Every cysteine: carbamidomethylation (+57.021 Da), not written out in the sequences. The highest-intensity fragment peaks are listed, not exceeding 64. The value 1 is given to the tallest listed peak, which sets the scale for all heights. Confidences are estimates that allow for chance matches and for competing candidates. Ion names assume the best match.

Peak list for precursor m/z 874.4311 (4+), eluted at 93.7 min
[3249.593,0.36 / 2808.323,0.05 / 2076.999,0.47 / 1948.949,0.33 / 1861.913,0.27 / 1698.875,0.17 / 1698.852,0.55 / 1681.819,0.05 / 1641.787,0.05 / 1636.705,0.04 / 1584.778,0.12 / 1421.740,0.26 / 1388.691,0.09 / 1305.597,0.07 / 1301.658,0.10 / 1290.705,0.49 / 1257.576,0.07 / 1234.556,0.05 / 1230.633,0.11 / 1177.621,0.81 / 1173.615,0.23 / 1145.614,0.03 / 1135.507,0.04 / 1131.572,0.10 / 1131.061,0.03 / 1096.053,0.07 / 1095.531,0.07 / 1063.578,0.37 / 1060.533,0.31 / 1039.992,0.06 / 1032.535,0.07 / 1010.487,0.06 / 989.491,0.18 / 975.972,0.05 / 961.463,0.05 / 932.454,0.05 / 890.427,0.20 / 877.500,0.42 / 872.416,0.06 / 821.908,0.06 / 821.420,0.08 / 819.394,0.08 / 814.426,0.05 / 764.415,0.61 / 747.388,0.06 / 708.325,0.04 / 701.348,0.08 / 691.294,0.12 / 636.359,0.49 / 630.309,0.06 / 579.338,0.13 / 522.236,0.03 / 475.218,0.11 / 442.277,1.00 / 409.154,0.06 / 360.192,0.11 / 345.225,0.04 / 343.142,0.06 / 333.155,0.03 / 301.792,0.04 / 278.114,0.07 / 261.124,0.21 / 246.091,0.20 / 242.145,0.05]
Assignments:
mz,ion
345.225,y3+
442.277,y4+
579.338,y5+
636.359,y6+
764.415,y7+
877.500,y8+
1063.578,y9+
1177.621,y10+
1290.705,y11+
1421.740,y12+
821.420,y14++
1698.852,y15+
1861.913,y16+
1948.949,y17+
1010.487,y18++
2076.999,y19+
1095.531,y20++
1131.061,y21++
3249.593,y30+
246.091,b2+
343.142,b3+
1135.507,b10+
1305.597,b12+
747.388,y7-NH3+
1681.819,y15-NH3+
701.348,b13-NH3++
890.427,b17-NH3++
261.124,internal PY
278.114,internal YGG
360.192,internal PYV
409.154,internal GGYM
475.218,internal PYVD
522.236,internal YMIN
691.294,internal PYVDTD
Interpretation: NMPYVDTDKAVALGASYGGYMINWIQGHPLGR
P(correct): 99%
Modified residues: none
Elemental formula: C157H236N42O45S2
Calculated monoisotopic mass: 3493.6911 Da
Matched intensity: 77%
Species: Sordaria macrospora
Neutral mass: 3493.695 Da
Order not shown by the fragments: N1-M2, Y4-A10, G19-Y20, L30-R32

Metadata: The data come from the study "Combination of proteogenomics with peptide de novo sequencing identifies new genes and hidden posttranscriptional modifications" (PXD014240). The sample was prepared from Sordaria macrospora. The sample: strain: R19027 (wild type); genotype: wild type; genome: PRJNA391581; material: mycelium; time: 7 days; medium: BMM liquid medium; method: trypsin digestion, pH 8. Proteins were cut into peptides with trypsin.